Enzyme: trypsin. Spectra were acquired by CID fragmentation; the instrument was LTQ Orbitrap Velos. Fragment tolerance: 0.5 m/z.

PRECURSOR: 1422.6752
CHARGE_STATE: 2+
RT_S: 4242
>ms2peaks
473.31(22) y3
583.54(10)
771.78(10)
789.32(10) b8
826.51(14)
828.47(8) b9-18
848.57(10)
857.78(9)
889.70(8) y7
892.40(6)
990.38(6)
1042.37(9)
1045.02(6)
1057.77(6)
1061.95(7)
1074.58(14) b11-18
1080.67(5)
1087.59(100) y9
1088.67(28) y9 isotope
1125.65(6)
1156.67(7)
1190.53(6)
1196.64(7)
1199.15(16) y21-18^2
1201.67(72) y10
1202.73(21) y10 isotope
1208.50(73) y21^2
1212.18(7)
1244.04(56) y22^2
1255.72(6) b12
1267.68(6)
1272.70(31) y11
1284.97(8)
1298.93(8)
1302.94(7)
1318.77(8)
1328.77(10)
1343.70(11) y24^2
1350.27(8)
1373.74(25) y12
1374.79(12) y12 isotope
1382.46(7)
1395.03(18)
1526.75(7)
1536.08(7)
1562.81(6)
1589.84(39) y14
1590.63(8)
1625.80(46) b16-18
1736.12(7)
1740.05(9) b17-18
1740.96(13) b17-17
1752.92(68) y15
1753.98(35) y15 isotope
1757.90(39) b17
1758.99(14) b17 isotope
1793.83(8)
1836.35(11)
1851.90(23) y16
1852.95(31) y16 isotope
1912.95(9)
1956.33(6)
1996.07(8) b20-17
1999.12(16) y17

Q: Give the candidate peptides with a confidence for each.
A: SATVAPYVGFVYSETANPTGMEVYYK (very high)

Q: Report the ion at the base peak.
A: m/z 1087.59 is due to y9, that is, the last 9 residues (PTGMEVYYK), charge 1+.

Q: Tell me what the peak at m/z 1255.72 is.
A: It is b12 at m/z 1255.72: the first 12 residues (SATVAPYVGFVY), charge 1+.